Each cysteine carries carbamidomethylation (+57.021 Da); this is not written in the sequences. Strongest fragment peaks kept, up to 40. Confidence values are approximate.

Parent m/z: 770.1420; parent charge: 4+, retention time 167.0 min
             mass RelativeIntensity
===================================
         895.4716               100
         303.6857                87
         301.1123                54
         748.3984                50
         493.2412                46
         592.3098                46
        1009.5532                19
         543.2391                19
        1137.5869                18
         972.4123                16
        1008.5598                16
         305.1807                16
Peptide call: DGQIELSNDVIATVVGGSANEIFGVVGMASK - probable
Modified residues: none
Monoisotopic mass: 3076.5387 Da
Precursor mass error: +0.1 ppm
Explained intensity: 78%
From protein: Asp23/Gls24 family envelope stress response protein (IGS65_006670, A0AAX1K0X0)
Protein positions: 9-39
Species: Streptococcus mutans
Peak labels: 895.47: y9+, 301.11: b3+, 748.40: y8+, 493.24: y5+, 592.31: y6+, 543.24: b5+, 1137.59: y11+, 972.41: b9+, 1008.56: y10+, 305.18: y3+

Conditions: The sample originates from Streptococcus mutans serotype C. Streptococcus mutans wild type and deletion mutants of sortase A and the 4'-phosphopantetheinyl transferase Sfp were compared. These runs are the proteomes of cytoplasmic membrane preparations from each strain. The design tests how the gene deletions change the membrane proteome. Sample details: material: cytoplasmic membrane; medium: Terleckyj defined medium; genotype: wild type. Digested with trypsin. These spectra were measured on Q Exactive HF.